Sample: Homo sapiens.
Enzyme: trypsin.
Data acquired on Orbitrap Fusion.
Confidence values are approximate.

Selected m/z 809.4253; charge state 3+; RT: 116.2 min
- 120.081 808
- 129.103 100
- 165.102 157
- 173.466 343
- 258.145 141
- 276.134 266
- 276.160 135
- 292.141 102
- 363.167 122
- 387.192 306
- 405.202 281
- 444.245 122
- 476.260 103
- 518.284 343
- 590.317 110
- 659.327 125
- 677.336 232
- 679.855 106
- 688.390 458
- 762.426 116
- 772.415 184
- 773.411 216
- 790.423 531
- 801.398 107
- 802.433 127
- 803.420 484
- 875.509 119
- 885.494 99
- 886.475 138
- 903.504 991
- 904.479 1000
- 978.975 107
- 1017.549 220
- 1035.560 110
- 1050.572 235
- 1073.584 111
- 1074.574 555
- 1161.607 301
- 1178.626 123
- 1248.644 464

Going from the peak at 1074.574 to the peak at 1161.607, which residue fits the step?
gap=87.033; residue=serine (S); residue mass=87.032

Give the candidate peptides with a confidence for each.
GPHLANSILFQSSGLTN[Deamidated]GIIEEK - 98%

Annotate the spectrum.
904.479 is y8, 903.504 is b9, 120.081 is immonium F, 1074.574 is y10, 790.423 is b8, 803.420 is y7, 1248.644 is y12, 688.390 is y6, 518.284 is y4, 387.192 is y3-18, 1161.607 is y11, 405.202 is y3, 276.134 is internal FQ, 1050.572 is b10, 677.336 is b7, 1017.549 is y9, 772.415 is b8-18, 258.145 is y2-18, 886.475 is b9-17, 276.160 is y2, 659.327 is b7-18, 1178.626 is b11, 363.167 is internal FQS, 875.509 is a9, 762.426 is a8, 679.855 is y13-18^2+, 476.260 is b5, 292.141 is b3, 129.103 is y1-18, 885.494 is b9-18